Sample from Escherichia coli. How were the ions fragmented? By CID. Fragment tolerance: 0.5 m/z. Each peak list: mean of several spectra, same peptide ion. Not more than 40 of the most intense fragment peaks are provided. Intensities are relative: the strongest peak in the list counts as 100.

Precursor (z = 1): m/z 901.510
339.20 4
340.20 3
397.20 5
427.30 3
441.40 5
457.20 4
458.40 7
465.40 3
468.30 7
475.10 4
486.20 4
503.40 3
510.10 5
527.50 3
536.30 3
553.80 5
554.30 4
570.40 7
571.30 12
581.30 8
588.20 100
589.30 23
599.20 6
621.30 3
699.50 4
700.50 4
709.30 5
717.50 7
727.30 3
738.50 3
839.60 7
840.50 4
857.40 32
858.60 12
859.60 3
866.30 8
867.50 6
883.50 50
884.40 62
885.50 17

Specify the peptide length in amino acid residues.
Number of residues: 8.

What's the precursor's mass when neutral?
Take the m/z, subtract 1.00728, multiply what remains by 1, and you get 900.503 Da.

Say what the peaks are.
588.20 y5+, 581.30 b6-H2O+, 571.30 a6+ or y5-NH3+, 883.50 precursor-H2O+, 884.40 precursor-NH3+, 589.30 y5+ 13C

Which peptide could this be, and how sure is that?
1) IAELTAQR [99%]